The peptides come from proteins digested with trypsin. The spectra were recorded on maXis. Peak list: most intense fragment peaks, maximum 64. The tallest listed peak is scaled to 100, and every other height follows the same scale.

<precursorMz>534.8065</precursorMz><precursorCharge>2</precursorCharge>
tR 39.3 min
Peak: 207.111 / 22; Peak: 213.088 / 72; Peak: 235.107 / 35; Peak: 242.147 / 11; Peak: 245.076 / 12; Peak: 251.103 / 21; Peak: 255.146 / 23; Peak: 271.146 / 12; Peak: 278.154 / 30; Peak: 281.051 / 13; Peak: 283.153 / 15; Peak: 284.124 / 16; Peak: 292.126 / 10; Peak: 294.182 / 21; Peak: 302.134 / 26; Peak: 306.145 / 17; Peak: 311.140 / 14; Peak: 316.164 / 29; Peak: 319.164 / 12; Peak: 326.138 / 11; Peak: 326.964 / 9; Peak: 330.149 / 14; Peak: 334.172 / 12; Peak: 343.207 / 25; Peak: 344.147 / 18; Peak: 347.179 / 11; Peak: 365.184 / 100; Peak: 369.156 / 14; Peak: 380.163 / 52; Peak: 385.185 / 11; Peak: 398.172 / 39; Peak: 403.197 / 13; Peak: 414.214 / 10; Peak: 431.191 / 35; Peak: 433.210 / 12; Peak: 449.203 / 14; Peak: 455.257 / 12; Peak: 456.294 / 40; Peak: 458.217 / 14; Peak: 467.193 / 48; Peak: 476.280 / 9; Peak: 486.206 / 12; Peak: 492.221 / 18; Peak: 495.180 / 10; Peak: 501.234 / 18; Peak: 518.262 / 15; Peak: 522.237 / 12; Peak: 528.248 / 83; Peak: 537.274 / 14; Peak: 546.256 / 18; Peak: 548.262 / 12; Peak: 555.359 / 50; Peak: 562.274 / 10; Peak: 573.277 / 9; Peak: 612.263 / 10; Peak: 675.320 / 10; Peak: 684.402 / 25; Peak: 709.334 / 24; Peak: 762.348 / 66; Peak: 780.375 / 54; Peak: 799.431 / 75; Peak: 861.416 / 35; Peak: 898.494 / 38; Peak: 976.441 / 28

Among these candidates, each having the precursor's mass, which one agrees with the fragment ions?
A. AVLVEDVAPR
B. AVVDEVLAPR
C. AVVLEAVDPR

The answer is B. Match counts for b and y ions: 2 for A, 6 for B and 2 for C.

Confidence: 99%
Peak annotations: 799.431 y7+; 555.359 y5+; 456.294 y4+; 898.494 y8+; 684.402 y6+; 343.207 y3+; 255.146 y2-NH3+